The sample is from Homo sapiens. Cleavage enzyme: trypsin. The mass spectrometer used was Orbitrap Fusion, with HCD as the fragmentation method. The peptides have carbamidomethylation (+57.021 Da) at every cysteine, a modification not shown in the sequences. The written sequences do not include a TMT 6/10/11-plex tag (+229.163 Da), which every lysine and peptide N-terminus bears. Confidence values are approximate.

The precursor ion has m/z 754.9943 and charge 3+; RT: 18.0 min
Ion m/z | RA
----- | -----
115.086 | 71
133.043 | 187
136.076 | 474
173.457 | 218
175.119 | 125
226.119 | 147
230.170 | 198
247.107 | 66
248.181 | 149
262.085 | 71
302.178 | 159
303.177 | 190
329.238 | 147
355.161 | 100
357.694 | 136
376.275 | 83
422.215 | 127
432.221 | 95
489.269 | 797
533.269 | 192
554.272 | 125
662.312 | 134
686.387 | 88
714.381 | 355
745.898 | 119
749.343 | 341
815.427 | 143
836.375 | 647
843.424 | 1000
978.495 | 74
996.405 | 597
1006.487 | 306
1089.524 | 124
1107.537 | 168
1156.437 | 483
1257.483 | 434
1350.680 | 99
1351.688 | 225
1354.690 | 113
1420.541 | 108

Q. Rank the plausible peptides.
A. VCPQEYTCCSSETEQR (confidence 0.99)

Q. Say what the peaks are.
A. {"y1": 175.119, "y2": 303.177, "y3": 432.221, "y4": 533.269, "y5": 662.312, "y6": 749.343, "y7": 836.375, "y8": 996.405, "y9": 1156.437, "y10": 1257.483, "y11": 1420.541, "b1": 329.238, "b2": 489.269, "b4": 714.381, "b5": 843.424, "b6": 1006.487, "b7": 1107.537, "b7-H2O": 1089.524, "a4": 686.387, "a5": 815.427, "a6": 978.495, "internal PQ": 226.119, "internal TC": 262.085, "internal PQE": 355.161, "immonium C(cam)": 133.043, "immonium Y": 136.076, "whole tag": 230.170}

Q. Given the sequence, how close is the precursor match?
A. Compared with the calculated m/z (754.9924), the error amounts to +2.5 ppm.

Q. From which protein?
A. Glypican-2 (GPC2, Q8N158), residues 61 to 76.